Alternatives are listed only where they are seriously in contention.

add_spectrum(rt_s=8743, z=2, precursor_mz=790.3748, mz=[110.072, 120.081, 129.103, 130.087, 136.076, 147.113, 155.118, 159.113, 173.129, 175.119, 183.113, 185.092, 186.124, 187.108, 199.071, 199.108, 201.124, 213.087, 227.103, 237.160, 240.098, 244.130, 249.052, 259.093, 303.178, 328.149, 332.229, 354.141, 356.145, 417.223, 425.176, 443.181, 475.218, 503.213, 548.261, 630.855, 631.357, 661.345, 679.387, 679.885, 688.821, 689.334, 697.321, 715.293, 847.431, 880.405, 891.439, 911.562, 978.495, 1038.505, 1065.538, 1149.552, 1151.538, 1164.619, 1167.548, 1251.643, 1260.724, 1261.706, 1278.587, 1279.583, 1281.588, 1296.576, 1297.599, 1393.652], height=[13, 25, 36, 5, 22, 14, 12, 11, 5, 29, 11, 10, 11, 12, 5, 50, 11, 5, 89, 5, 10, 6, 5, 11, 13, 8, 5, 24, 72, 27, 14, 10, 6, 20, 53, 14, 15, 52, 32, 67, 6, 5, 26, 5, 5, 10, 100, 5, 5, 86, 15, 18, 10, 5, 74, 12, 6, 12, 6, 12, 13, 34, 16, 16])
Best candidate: VSPEEFTEIMNQR (0.99)
PTMs: none; Monoisotopic mass: 1578.7348 Da; Precursor error: +0.2 ppm; Explained intensity: 59%; Bonds covered: 9 of 12; Organism: Homo sapiens; Observed mass: 1578.735 Da
Annotation: 891.44 y7, 227.10 internal PE, 1038.51 y8, 1167.55 y9, 356.15 internal PEE, 548.26 y4, 661.35 y5, 199.11 internal PE-CO, 175.12 y1, 417.22 y3, 697.32 y11 2+, 120.08 immonium F, 503.21 internal PEEF, 1393.65 y11, 303.18 y2, 187.11 b2, 259.09 internal EE, 159.11 a2, 185.09 internal SP, 443.18 internal SPEE, 1278.59 y10-H2O

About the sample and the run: The sample was sourced from Homo sapiens. The sample: material: colon mucosa biopsy; clinical group: rheumatoid arthritis, gastrointestinal healthy; method: label-free LC-MS/MS, Q Exactive Plus, positive DDA. Fragmentation | HCD.